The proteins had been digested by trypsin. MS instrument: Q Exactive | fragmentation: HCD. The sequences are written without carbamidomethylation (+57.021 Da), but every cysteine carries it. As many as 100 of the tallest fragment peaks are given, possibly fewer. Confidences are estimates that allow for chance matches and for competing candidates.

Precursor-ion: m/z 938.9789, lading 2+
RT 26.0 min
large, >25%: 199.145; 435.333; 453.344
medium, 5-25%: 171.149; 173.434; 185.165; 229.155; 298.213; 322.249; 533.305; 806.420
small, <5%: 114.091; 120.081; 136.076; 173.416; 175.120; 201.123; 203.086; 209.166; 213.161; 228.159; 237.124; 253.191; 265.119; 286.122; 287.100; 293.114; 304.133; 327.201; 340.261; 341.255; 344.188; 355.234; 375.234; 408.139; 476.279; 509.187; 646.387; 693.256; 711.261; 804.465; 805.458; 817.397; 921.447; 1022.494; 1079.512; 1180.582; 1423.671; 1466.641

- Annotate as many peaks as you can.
  171.149 is a2, 175.120 is y1, 199.145 is b2, 287.100 is GGGD internal, 298.213 is b3, 327.201 is VIGG internal, 375.234 is y3, 476.279 is y4, 533.305 is y5, 646.387 is y6, 806.420 is y7, 921.447 is y8, 1022.494 is y9, 1079.512 is y10, 1180.582 is y11, 1466.641 is y15

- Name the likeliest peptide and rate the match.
  VVVIGGGDTGTDCIGTSIR [confident, 99%]

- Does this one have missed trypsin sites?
  None present.